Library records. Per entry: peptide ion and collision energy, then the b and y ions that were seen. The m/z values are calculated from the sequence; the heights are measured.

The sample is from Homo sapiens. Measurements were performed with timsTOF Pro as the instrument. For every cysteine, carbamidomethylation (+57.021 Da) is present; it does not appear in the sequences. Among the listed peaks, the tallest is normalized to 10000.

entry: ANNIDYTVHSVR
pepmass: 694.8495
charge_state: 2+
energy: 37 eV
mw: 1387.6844
mass_to_charge: [186.09, 300.13, 361.22, 413.21, 498.28, 528.24, 597.35, 691.30, 698.39, 792.35, 861.46, 891.42, 976.48, 1028.48, 1089.57, 1203.61]
rel_int: [3931, 6519, 2413, 1379, 4551, 2896, 4551, 759, 10000, 1414, 5034, 759, 4517, 2413, 1655, 2035]
label: ["b2+", "b3+", "y3+", "b4+", "y4+", "b5+", "y5+", "b6+", "y6+", "b7+", "y7+", "b8+", "y8+", "b9+", "y9+", "y10+"]

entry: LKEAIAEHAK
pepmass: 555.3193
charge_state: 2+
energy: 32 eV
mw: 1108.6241
mass_to_charge: [355.21, 484.25, 555.29, 668.37, 739.41, 868.45]
rel_int: [1549, 10000, 6055, 3240, 1691, 6338]
label: ["y3+", "y4+", "y5+", "y6+", "y7+", "y8+"]

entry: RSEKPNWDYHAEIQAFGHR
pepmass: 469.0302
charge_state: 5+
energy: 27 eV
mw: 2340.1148
mass_to_charge: [312.18, 369.20, 373.18, 449.73, 501.28, 507.24, 516.27, 587.30, 588.78, 657.30, 715.36, 722.34, 757.34, 815.38, 1013.48, 1015.48, 1093.01, 1165.59]
rel_int: [4260, 10000, 2781, 1538, 1479, 3550, 5620, 2307, 651, 3965, 592, 2190, 2959, 6094, 2839, 1656, 592, 592]
label: ["y2+", "y3+", "b3+", "b7++", "b4+", "b8++", "y4+", "y5+", "b9++", "b10++", "y6+", "y12++", "b12++", "y13++", "b8+", "b17++", "y18++", "y10+"]

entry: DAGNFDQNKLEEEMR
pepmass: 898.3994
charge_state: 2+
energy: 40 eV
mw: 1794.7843
mass_to_charge: [358.14, 435.20, 505.20, 564.24, 620.23, 693.29, 748.29, 806.37, 934.47, 1048.51, 1103.51, 1176.57]
rel_int: [7119, 10000, 8638, 5605, 7271, 3789, 3181, 4243, 4546, 1515, 3333, 8184]
label: ["b4+", "y3+", "b5+", "y4+", "b6+", "y5+", "b7+", "y6+", "y7+", "y8+", "b10+", "y9+"]

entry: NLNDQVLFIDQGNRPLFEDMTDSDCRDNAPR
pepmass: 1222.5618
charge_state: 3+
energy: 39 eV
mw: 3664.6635
mass_to_charge: [444.71, 457.25, 545.74, 572.28, 719.30, 1247.55]
rel_int: [10000, 3577, 3901, 2277, 2195, 4553]
label: ["y7++", "y4+", "y9++", "y5+", "y12++", "y21++"]

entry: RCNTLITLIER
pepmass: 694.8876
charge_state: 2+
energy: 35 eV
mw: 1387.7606
mass_to_charge: [304.16, 317.14, 431.18, 631.38, 645.31, 744.46, 758.40, 857.55, 859.45, 972.53, 1072.64, 1085.61, 1214.66]
rel_int: [6230, 7827, 3188, 10000, 4783, 5942, 3767, 1594, 7393, 6377, 1594, 4348, 9277]
label: ["y2+", "b2+", "b3+", "y5+", "b5+", "y6+", "b6+", "y7+", "b7+", "b8+", "y9+", "b9+", "b10+"]